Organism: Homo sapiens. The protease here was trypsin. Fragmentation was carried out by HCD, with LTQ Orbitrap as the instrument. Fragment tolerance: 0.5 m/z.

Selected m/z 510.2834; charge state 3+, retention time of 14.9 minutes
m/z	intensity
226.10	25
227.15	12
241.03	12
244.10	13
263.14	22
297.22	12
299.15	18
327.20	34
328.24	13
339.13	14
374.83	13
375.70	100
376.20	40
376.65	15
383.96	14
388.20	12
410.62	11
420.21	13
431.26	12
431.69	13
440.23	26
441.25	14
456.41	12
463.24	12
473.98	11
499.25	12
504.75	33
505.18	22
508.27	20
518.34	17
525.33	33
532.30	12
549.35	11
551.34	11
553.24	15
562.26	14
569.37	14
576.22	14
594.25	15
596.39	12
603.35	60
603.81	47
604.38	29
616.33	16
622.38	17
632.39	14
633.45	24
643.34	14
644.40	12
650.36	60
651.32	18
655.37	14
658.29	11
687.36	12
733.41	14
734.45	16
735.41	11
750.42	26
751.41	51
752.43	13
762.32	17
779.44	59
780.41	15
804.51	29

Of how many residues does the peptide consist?
The peptide has 14 residues.

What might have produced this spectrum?
RGIPPEEPGAPPRR
How sure: confident, 99%

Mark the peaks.
y4 at 525.33, y5 at 596.39, y7 at 750.42, y7²⁺ at 375.70, y8²⁺ at 440.23, y9²⁺ at 504.75, y10²⁺ at 553.24, y12²⁺ at 658.29, b3 at 327.20, b6 at 650.36, b7 at 779.44, b11²⁺ at 551.34, y4-NH3 at 508.27, b6-H2O at 632.39, b6 13C at 651.32, b7 13C at 780.41